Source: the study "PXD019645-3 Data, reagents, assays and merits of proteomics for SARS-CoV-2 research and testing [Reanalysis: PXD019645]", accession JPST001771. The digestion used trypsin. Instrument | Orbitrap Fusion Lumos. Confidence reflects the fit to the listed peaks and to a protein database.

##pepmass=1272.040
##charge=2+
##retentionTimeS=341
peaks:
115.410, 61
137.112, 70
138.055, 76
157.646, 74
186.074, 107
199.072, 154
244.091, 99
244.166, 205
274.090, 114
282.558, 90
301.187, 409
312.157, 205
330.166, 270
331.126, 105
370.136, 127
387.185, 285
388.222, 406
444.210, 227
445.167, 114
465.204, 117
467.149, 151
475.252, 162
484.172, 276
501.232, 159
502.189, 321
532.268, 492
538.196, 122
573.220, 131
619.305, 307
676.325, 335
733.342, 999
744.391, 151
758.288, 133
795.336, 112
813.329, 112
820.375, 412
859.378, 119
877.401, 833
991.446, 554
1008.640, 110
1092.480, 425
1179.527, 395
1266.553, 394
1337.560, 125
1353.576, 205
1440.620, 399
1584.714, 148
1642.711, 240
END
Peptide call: [+42.0106]-SSLGGGSQDAGGSSSSSTNGSGGSGSSGPK - 99%
Modified residues: acetylation on the N-terminus | Formula: C95H155N33O49 | Backbone bonds with an ion: 20 of 29 | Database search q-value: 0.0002 | Observed mass: 2542.065 Da
Peak annotations: 199.072 [b2-H2O]; 244.091 [int(QD)]; 244.166 [y2]; 301.187 [y3]; 312.157 [b3-H2O]; 330.166 [b3]; 331.126 [int(SQD)]; 387.185 [b4]; 388.222 [y4]; 444.210 [b5]; 475.252 [y5]; 501.232 [b6]; 532.268 [y6]; 619.305 [y7]; 676.325 [y8]; 733.342 [y9]; 813.329 [b9-H2O]; 820.375 [y10]; 859.378 [y11-H2O]; 877.401 [y11]; 991.446 [y12]; 1092.480 [y13]; 1179.527 [y14]; 1266.553 [y15]; 1353.576 [y16]; 1440.620 [y17]